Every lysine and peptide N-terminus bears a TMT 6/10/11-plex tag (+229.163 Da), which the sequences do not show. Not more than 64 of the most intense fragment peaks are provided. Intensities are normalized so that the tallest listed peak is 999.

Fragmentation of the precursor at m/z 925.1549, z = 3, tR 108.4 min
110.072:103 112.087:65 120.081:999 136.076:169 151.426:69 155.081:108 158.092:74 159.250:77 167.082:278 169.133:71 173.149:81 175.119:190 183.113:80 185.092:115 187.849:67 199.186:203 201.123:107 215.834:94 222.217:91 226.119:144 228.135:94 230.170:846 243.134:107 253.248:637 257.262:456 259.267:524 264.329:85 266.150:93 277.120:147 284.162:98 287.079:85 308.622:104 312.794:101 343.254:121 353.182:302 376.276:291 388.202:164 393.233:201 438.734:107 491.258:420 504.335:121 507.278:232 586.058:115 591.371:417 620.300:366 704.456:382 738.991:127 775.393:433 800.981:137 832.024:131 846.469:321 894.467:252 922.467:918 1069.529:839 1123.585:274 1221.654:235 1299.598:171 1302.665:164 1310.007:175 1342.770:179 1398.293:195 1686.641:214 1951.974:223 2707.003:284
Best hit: YNPNGFFPSVSIVFEILESQTR - good, 90%
Modifications: only the fixed ones
Elemental formula: C126[13C]4H194N29[15N]O37
Matched intensity: 45%
Source protein: Hydroxyisourate hydrolase (KIW84_046176, A0A9D5AV60)
Position in protein: 295-316
Taxon: Pisum sativum
Precursor neutral mass: 2772.443 Da
Order not fixed by the main ion series: P3-G5, P8-I12, V13-E15, S19-T21
Fragment annotation: 112.087 = R-NH3 immonium, 120.081 = F immonium, 136.076 = Y immonium, 158.092 = y1-NH3, 175.119 = y1, 230.170 = cleaved tag, 266.150 = internal PSV-H2O, 284.162 = internal PSV, 393.233 = b1, 491.258 = y4, 507.278 = b2, 620.300 = y5, 775.393 = b5, 846.469 = y7, 894.467 = a6, 922.467 = b6, 1069.529 = b7, 1221.654 = y10

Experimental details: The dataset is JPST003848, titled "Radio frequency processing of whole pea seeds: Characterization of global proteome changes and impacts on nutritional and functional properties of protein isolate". Sample source (organism): Lathyrus oleraceus subsp. oleraceus. The sample: material: seed protein isolate. The proteins had been digested by trypsin. Acquired on Q Exactive.